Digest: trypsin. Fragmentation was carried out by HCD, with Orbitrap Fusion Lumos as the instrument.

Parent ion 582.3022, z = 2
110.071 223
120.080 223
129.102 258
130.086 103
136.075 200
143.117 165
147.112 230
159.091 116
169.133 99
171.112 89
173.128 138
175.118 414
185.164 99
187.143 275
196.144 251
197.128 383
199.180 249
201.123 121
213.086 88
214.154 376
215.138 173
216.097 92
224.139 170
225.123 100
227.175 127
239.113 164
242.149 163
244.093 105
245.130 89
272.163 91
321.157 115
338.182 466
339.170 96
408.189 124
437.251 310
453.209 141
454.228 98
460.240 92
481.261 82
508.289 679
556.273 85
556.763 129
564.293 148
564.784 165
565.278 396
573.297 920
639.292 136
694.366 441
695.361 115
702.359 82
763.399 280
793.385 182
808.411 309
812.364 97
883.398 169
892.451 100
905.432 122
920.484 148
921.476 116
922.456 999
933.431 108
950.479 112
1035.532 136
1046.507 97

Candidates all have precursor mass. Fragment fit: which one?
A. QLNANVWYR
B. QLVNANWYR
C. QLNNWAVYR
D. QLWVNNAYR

QLNNWAVYR, labeled C. Series b and y, matched ions: 6 for A, 5 for B, 9 for C and 5 for D.

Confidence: very high, 99%
Fragment matches:
136.075,Y immonium
143.117,internal AV-CO
159.091,W immonium
171.112,internal AV
175.118,y1
214.154,a2
224.139,b2-H2O
225.123,b2-NH3
242.149,b2
321.157,y2-NH3
338.182,y2
339.170,b3-NH3
437.251,y3
453.209,b4-NH3
508.289,y4
573.297,precursor-H2O 2+
639.292,b5-NH3
694.366,y5
808.411,y6
905.432,y7-NH3
922.456,y7
1035.532,y8